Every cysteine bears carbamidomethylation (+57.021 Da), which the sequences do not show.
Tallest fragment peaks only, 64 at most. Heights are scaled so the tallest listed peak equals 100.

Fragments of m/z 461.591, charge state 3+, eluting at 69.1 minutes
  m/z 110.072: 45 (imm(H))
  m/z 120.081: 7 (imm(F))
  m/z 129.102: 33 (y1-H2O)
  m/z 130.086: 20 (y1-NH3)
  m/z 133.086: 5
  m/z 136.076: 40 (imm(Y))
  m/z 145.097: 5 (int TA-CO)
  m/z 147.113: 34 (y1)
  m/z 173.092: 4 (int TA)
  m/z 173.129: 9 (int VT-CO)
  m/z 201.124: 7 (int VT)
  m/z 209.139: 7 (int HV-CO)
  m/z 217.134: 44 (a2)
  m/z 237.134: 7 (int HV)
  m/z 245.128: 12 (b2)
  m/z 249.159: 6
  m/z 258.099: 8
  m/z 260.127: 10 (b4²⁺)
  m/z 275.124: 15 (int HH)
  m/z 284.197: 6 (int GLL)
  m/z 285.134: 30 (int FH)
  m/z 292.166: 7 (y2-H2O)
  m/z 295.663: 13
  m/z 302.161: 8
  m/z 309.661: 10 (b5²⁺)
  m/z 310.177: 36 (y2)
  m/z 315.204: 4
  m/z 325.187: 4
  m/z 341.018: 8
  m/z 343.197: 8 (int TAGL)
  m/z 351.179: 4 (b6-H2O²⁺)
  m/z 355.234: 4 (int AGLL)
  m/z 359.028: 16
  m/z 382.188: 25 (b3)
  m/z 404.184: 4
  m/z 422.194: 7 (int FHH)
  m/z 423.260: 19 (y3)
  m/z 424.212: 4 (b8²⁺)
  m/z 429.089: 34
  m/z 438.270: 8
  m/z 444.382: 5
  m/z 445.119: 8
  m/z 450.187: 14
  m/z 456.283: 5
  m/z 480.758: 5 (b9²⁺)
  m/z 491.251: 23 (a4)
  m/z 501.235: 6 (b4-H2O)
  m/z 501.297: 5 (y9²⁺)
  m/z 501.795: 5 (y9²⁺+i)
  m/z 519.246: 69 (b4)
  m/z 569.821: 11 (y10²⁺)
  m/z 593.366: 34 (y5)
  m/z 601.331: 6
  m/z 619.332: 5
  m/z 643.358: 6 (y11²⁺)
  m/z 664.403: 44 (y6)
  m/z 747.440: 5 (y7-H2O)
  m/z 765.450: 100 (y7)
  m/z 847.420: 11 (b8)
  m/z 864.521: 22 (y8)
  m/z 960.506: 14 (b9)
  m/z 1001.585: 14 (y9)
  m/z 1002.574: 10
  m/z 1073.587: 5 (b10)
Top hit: PFHHVTAGLLYK (confidence 99%)
Chemical formula: C67H99N17O15; Calculated monoisotopic mass: 1381.7507 Da; Measured neutral mass: 1381.751 Da; Residues the ladder does not order: none

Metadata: This one is from Homo sapiens. The peptide ions were fragmented by HCD.